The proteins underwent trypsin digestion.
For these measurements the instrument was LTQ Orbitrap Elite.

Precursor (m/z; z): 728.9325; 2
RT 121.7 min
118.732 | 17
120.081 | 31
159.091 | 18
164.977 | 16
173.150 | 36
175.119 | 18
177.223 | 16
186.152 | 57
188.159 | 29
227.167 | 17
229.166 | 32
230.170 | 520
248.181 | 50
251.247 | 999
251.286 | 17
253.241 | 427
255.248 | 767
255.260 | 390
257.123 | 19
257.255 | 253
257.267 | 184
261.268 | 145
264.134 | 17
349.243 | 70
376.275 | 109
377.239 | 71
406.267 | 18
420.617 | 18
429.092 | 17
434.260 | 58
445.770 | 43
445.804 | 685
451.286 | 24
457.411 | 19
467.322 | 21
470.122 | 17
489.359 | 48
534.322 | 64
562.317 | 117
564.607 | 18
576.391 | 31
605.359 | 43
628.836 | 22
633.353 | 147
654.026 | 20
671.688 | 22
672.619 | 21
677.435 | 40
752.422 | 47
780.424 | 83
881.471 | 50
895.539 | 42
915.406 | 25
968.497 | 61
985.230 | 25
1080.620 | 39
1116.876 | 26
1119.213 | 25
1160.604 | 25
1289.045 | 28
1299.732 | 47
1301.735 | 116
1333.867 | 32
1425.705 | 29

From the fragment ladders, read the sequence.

At charge 2+, a precursor m/z of 728.9325 gives a neutral mass of 1455.850 Da.

y-ion ladder, read starting at the C-terminus, from H2O plus a proton (19.018):
y1 376.275: +357.257 = K(+229.16)
y2 489.359: +113.084 = L/I
y3 576.391: +87.032 = S
y4 677.435: +101.044 = T
y6 895.539: +218.104 = a gap (could be A + F, in either order)
y8 1080.620: +185.081 = a gap (could be A + N, or G + Q, in either order)
Delta mass, final y ion to intact peptide (MH+): 376.24 = F with the terminal +229.16

b series, N-terminal end first, starting from the mass of a proton (1.007):
b1 377.239: +376.232 = F with the terminal +229.16
b2 434.260: +57.021 = G
b3 562.317: +128.057 = Q
b4 633.353: +71.036 = A
b5 780.424: +147.071 = F
b6 881.471: +101.047 = T
b7 968.497: +87.026 = S
Delta mass, final b ion to full peptide (MH+ minus water): 470.35 = a gap (could be K(+229.16) + L/I, in either order)

The peptide comes out as [TMT6plex]-FGQAFTSIK[TMT6plex], calculated mass 1455.849 Da. Telling L from I takes more than these masses.

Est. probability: 0.99
Identified fragments: imm. F at 120.081 | tag ion at 230.170 | a1 at 349.243 | y1 at 376.275 | b1 at 377.239 | a2 at 406.267 | b2 at 434.260 | y2 at 489.359 | a3 at 534.322 | b3 at 562.317 | y3 at 576.391 | a4 at 605.359 | b4 at 633.353 | y4 at 677.435 | b5 at 780.424 | b6 at 881.471 | y6 at 895.539 | b7 at 968.497 | y8 at 1080.620